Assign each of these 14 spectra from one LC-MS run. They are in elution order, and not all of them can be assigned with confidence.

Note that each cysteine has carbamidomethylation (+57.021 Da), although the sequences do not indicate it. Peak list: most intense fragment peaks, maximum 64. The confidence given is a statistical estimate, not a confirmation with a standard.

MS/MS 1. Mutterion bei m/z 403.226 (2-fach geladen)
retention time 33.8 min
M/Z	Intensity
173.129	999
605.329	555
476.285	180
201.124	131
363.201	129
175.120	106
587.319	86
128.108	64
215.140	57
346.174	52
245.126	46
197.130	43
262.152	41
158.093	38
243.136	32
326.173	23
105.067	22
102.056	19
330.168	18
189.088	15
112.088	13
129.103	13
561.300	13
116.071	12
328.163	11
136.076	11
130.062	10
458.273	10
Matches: {"SIEITSR": "85%"}
PTMs: none
Formula: C33H60N10O13
Cleavages seen: 5 of 6
Ions assigned: 173.129 [a2], 605.329 [y5], 476.285 [y4], 201.124 [b2], 363.201 [y3], 175.120 [y1], 587.319 [y5-H2O], 215.140 [internal-IT], 346.174 [y3-NH3], 245.126 [y2-NH3], 197.130 [internal-IT-H2O], 262.152 [y2], 158.093 [y1-NH3], 243.136 [internal-IE], 102.056 [E immonium], 330.168 [b3], 189.088 [internal-TS], 112.088 [R-NH3 immonium], 458.273 [y4-H2O]

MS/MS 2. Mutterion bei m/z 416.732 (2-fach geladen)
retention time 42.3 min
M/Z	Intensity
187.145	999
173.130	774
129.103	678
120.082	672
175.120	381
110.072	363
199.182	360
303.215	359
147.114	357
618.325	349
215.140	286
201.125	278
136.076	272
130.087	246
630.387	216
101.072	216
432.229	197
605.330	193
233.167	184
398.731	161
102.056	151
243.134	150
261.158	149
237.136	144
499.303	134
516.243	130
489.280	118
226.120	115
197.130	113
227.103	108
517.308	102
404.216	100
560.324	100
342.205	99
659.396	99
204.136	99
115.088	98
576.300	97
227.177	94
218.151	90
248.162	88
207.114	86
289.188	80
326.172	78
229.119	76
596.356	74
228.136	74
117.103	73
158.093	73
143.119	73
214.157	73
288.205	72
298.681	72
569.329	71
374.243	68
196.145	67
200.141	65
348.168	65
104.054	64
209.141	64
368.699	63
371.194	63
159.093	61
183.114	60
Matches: no peptide assigned

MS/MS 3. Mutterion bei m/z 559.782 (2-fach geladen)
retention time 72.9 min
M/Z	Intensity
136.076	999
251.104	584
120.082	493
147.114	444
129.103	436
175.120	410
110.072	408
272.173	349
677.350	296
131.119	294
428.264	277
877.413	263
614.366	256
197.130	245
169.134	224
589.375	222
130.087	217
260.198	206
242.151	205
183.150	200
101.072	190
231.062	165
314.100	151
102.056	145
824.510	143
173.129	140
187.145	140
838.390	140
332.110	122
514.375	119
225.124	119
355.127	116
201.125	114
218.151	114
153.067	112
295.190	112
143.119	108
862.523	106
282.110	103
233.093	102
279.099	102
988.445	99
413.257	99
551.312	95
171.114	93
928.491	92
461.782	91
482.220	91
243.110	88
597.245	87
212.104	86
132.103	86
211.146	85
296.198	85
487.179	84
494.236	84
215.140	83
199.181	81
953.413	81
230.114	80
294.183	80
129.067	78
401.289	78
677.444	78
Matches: unknown

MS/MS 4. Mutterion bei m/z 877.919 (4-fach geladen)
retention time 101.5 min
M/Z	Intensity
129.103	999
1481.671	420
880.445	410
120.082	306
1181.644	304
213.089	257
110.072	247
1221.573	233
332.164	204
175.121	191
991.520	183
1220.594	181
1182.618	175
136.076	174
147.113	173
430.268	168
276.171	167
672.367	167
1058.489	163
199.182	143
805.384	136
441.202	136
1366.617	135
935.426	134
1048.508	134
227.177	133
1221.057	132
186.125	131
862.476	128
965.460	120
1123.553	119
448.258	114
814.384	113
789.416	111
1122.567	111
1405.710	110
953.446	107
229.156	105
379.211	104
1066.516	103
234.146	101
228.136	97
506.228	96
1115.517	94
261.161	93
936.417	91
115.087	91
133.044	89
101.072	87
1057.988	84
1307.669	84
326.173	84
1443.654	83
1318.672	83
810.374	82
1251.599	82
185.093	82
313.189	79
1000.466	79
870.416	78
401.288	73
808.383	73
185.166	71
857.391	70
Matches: no peptide assigned

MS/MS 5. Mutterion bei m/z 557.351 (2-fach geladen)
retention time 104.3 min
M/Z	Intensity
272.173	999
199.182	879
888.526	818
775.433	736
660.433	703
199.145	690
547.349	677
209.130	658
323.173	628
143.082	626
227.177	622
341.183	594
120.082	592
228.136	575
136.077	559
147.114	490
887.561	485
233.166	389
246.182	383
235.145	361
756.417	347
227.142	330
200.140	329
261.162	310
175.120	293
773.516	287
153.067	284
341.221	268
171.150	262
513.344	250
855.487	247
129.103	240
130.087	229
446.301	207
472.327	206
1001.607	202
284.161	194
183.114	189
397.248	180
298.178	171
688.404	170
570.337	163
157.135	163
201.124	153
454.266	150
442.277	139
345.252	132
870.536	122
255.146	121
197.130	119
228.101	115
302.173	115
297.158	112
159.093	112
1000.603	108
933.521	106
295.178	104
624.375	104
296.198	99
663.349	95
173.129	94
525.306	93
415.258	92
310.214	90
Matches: {"KVPEILTSVK": "60%"}
Ions assigned: 660.433 [y6], 547.349 [y5], 147.114 [y1], 246.182 [y2], 129.103 [y1-H2O], 130.087 [y1-NH3], 454.266 [b4]

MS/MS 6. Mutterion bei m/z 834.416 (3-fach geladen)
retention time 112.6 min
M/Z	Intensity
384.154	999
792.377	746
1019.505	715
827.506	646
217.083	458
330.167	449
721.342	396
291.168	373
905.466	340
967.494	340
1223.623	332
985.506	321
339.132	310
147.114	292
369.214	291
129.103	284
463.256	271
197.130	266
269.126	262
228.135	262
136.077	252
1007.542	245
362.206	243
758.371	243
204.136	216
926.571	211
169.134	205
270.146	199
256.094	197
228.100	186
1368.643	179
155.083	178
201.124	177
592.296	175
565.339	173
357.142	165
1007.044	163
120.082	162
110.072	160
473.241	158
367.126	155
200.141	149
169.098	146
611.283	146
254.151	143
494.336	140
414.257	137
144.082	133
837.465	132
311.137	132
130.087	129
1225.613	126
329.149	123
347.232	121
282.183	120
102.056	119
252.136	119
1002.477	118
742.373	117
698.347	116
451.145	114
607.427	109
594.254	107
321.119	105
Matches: unknown
A peptide near this m/z would explain some peaks: VPATPVFEGSPGNDINLAEETASGK, 3+, precursor 834.08. Ions: 147.114 [y1], 197.130 [b2], 204.136 [y2], 291.168 [y3], 362.206 [y4], 369.214 [b4], 565.339 [b6], 592.296 [y6], 792.377 [y8], 985.506 [b10], 1019.505 [y10], 1368.643 [b14]

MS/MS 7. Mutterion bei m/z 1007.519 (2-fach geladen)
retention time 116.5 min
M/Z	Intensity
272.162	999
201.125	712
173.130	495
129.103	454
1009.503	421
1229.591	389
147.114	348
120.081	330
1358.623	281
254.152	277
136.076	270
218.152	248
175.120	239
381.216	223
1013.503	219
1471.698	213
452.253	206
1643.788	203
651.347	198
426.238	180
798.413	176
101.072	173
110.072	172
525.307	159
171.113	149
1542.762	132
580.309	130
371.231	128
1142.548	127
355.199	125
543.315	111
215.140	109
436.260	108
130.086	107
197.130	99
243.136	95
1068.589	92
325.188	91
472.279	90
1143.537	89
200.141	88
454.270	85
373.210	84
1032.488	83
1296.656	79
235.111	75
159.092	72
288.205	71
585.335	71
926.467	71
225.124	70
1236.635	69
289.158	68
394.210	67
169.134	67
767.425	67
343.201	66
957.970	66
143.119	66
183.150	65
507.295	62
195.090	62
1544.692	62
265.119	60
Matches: unassigned

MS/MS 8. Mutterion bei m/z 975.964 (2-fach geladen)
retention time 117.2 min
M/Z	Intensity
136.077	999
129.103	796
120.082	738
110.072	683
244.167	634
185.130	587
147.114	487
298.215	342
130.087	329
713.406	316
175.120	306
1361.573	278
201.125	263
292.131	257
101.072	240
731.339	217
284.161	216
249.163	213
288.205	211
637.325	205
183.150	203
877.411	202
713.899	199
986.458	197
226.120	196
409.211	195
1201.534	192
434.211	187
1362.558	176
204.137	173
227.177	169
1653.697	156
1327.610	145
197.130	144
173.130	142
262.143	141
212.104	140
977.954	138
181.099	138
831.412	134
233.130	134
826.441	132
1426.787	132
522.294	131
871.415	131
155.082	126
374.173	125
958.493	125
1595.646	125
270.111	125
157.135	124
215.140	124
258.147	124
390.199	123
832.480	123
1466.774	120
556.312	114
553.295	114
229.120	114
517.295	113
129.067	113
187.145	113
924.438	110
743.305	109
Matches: unidentified

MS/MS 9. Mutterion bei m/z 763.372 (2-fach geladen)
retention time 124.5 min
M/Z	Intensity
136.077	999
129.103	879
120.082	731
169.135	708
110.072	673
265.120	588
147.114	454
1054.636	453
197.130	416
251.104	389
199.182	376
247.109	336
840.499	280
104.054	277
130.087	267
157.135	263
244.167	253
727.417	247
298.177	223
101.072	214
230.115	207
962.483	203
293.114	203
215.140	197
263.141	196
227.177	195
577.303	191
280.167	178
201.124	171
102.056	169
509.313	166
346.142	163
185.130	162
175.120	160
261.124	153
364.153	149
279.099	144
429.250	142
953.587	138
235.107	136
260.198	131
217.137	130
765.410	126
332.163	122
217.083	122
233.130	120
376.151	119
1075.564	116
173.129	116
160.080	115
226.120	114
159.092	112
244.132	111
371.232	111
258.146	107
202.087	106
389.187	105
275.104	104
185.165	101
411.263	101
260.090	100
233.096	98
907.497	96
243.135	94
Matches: unidentified

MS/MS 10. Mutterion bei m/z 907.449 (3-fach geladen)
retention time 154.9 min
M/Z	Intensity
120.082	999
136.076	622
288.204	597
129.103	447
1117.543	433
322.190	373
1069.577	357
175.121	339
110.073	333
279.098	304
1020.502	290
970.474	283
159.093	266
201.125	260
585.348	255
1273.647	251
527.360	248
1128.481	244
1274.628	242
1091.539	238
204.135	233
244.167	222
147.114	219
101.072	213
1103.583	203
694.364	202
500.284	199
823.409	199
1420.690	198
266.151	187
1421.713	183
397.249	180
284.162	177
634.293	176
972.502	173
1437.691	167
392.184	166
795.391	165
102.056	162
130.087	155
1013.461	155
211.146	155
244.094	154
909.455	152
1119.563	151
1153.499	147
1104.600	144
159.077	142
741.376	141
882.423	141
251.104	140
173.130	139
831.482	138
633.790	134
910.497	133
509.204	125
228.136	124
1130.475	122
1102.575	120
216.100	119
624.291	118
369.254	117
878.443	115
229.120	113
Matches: no peptide assigned

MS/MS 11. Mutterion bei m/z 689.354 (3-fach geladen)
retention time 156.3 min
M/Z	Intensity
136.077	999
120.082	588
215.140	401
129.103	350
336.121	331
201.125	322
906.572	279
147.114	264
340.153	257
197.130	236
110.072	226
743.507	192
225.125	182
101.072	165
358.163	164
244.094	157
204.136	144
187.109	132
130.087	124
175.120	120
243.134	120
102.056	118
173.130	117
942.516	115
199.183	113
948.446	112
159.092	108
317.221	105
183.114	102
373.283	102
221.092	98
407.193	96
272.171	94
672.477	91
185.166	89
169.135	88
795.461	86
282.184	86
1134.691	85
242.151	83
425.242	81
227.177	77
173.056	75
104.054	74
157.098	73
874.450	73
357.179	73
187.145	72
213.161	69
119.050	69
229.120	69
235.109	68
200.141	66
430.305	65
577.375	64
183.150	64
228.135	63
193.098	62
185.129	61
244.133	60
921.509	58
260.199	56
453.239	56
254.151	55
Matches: no confident match

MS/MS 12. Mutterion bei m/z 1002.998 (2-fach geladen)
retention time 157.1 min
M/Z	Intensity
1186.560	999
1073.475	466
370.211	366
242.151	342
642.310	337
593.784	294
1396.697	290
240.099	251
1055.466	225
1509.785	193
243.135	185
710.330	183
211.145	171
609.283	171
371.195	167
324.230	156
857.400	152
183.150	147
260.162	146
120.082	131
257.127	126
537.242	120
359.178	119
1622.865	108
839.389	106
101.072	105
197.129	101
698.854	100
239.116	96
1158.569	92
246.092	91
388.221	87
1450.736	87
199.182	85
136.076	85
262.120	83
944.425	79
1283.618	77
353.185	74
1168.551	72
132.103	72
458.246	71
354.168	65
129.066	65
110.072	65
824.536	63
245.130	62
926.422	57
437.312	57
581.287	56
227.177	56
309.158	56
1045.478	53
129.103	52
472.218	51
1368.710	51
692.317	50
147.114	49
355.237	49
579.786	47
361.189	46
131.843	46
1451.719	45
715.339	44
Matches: not identified

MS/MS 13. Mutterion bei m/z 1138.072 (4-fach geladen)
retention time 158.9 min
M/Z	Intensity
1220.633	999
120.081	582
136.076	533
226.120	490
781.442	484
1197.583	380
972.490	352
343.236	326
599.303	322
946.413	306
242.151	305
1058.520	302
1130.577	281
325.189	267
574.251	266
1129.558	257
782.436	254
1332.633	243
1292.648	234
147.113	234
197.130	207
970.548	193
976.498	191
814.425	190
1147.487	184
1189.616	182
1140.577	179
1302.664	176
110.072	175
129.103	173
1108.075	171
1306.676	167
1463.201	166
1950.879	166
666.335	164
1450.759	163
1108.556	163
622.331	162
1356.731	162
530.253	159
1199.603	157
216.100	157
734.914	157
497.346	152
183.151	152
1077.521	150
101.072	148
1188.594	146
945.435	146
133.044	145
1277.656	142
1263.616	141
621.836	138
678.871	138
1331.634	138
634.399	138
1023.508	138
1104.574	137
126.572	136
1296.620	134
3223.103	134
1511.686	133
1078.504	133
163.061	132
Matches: unidentified

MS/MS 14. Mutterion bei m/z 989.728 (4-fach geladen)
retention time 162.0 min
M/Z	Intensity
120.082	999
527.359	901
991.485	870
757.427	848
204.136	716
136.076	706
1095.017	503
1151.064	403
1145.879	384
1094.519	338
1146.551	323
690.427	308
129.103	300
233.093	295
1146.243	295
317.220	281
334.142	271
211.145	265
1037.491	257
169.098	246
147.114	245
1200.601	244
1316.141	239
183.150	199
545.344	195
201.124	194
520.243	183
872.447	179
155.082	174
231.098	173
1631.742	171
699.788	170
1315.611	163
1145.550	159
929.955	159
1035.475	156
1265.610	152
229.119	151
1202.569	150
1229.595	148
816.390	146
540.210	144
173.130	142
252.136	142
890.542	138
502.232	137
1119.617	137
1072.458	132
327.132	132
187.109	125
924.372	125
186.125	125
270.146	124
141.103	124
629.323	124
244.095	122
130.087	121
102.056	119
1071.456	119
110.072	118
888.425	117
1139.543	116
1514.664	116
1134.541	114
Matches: not identified

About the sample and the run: This one is from Candida albicans. Recorded for this sample: material: isolated mitochondria; extract: FASP trypsin digest. Peptides were produced with trypsin as the protease. The measurements used LTQ Orbitrap Elite as the mass spectrometer and HCD for fragmentation.